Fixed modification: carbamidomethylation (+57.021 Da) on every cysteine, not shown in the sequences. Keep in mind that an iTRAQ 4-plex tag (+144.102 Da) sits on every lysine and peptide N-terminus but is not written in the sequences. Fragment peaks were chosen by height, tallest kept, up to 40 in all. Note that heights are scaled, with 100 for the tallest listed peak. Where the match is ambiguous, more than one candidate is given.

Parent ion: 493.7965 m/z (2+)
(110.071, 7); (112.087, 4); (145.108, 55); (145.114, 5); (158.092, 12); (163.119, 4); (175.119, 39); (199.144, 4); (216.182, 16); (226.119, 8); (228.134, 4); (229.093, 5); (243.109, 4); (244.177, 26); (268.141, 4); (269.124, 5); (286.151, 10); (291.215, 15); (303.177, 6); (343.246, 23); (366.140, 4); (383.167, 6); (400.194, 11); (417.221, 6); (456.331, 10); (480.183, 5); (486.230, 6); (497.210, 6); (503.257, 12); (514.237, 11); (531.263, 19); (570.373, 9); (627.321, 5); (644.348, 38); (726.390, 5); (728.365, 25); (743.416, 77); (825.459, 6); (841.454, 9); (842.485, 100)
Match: VVLNNQR (99%)
Modified residues: only the fixed ones
Elemental formula: C39[13C]3H75N14[15N]O12
Mass error: -0.6 ppm
Cleavages seen: 6 of 6
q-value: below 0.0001
Order taken from the database: none
Assignments: 175.119 y(1) | 303.177 y(2) | 417.221 y(3) | 531.263 y(4) | 644.348 y(5) | 743.416 y(6) | 244.177 b(1) | 343.246 b(2) | 456.331 b(3) | 570.373 b(4) | 158.092 y(1)-NH3 | 286.151 y(2)-NH3 | 400.194 y(3)-NH3 | 514.237 y(4)-NH3 | 627.321 y(5)-NH3 | 726.390 y(6)-NH3 | 216.182 a(1) | 228.134 internal LN | 229.093 internal NN | 243.109 internal NQ | 112.087 imm. R-NH3 | 145.108 cleaved tag

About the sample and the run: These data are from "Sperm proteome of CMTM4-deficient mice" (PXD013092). Derived from Mus musculus. Sample conditions: material: sperm; itraq mix: Cmtm4 knockout and wild type. enzyme=trypsin. Tandem mass spectra were obtained on Q Exactive.